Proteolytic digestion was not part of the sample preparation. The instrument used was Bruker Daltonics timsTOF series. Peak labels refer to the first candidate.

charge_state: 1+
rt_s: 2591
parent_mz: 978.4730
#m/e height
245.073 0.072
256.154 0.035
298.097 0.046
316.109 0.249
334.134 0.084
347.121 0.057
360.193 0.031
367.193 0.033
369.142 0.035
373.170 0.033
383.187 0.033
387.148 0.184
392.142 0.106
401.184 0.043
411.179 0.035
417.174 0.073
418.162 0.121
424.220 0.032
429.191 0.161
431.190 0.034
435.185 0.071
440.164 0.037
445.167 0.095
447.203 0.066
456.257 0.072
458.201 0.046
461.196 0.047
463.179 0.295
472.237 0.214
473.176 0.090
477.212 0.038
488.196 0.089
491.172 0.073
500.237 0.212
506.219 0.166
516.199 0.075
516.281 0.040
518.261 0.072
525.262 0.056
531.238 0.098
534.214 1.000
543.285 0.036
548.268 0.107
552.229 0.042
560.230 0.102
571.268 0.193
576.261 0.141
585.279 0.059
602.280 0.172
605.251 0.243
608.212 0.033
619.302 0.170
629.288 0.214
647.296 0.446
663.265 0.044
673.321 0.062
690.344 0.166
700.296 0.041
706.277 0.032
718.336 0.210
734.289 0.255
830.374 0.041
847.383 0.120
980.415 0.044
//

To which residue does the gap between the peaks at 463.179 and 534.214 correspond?
gap=71.035; residue=alanine (A); residue mass=71.037

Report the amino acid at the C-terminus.
Leucine or isoleucine, written L/I.

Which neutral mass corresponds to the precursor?
The value is 977.466 Da, the product of (m/z − 1.00728) and 1.

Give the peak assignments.
* 334.134 = b3 +AFD
* 463.179 = b4 +E
* 534.214 = b5 +A
* 647.296 = b6 +I
* 718.336 = b7 +A
* 847.383 = b8 +E
* 445.167 = b4-H2O
* 516.199 = b5-H2O
* 629.288 = b6-H2O
* 435.185 = a4
* 506.219 = a5
* 619.302 = a6
* 690.344 = a7
* 298.097 = DEA-H2O internal
* 316.109 = DEA internal
* 392.142 = FDE internal
* 429.191 = DEAI internal

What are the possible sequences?
AFDEAIAEL
Reliability: near certain

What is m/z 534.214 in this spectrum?
The peak at m/z 534.214 is b5: the first 5 residues (AFDEA), charge 1+.